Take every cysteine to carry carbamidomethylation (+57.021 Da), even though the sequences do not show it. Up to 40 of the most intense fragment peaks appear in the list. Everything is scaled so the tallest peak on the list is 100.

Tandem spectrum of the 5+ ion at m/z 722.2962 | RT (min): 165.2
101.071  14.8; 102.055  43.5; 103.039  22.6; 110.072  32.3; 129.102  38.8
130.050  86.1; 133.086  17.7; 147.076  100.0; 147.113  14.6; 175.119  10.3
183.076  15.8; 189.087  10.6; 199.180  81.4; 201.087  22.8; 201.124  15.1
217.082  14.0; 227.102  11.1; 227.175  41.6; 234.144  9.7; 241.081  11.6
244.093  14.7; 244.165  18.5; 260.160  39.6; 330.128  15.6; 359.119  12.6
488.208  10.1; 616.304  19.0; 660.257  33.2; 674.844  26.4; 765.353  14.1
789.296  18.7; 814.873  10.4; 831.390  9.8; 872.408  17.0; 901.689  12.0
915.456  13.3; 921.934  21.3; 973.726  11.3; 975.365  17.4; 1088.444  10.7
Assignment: TRDDGDEEGLLTHS[+79.9663]EEELEHSQDTDADDGALQ (prob. 0.35); else TRDDGDEEGLLT[+79.9663]HSEEELEHSQDTDADDGALQ (prob. 0.20); else TRDDGDEEGLLTHSEEELEHS[+79.9663]QDTDADDGALQ (prob. 0.20); else TRDDGDEEGLLTHSEEELEHSQDT[+79.9663]DADDGALQ (prob. 0.10)
The site of the modification is ambiguous.
Protein: RNA-binding protein Raly (RALY, Q9UKM9)
Taxon: Homo sapiens
Precursor neutral mass: 3606.445 Da
Explained peaks, assuming the first: Q immonium 101.071, E immonium 102.055, H immonium 110.072, y1-NH3 130.050, y1 147.076, internal DGA 244.093, y2 260.160, internal ADDG 359.119, b4 488.208, b6 660.257, b7 789.296, b23³⁺ 901.689, b25³⁺ 973.726, b9 975.365, b10 1088.444

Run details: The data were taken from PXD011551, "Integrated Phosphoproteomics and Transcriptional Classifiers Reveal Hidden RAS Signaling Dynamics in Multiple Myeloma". Biological source: Homo sapiens. The proteins were cleaved with trypsin. Fragmentation: HCD; instrument: Q Exactive Plus.